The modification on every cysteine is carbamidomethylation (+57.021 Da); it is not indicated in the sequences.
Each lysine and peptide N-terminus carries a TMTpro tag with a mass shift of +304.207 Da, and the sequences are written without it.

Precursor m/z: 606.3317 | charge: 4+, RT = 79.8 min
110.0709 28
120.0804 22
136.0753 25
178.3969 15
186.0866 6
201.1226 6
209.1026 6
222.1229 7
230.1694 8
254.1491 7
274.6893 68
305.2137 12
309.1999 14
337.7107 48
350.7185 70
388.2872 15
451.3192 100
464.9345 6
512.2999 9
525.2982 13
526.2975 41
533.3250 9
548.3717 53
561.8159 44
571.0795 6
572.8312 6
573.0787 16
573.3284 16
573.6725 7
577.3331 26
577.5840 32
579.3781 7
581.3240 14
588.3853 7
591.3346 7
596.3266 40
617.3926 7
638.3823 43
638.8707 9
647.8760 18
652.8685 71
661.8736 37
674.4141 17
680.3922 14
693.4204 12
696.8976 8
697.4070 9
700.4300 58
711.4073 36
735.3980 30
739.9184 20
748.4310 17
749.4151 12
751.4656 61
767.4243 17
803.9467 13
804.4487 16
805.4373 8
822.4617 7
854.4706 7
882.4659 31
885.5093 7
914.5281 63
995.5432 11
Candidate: YGLIYHASLVGQTS(ph)PK
Estimated probability: 0.99
Mods: phosphorylation on S14
Theoretical neutral mass: 2421.2954 Da
Share of listed intensity explained: 56%
Protein: Nucleolar protein 58 (NOP58, Q9Y2X3)
Fragment annotation: 451.3192 = y1, 652.8685 = b9-H2O²⁺, 274.6893 = y2²⁺, 914.5281 = b5, 751.4656 = b4, 548.3717 = y2, 561.8159 = b7²⁺, 638.3823 = b3, 526.2975 = b6²⁺, 596.3266 = b8-H2O²⁺, 661.8736 = b9²⁺, 711.4073 = b10²⁺, 110.0709 = imm(H), 136.0753 = imm(Y), 739.9184 = b11²⁺, 804.4487 = b12²⁺ M+1, 309.1999 = y3-H3PO4²⁺, 525.2982 = b2, 803.9467 = b12²⁺, 305.2137 = whole tag, 854.4706 = b13²⁺, 617.3926 = y3-H3PO4, 186.0866 = int GQ, 201.1226 = int SL, 209.1026 = int HA
Likely interfering peptide: EFPGFLENQK (3+, m/z 606.34): 579.3781 = y2, 581.3240 = b2, 693.4204 = y3, 735.3980 = b4, 822.4617 = y4, 882.4659 = b5, 995.5432 = b6

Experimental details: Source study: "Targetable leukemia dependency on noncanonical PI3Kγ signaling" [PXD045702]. The material is from Homo sapiens. The study examines the dependency of acute leukemia cells on noncanonical PI3Kγ signaling, including PAK1 as a substrate, and the effects of the PI3Kγ inhibitor eganelisib. These runs are two injections of one TMTpro-18plex multiplexed phosphopeptide-enriched sample, so the conditions are mixed within each run. Sample conditions: extract: phosphopeptide enrichment (Fe-NTA). Cleavage enzyme: trypsin. The peptide ions were fragmented by HCD; the mass spectrometer was Orbitrap Fusion Lumos.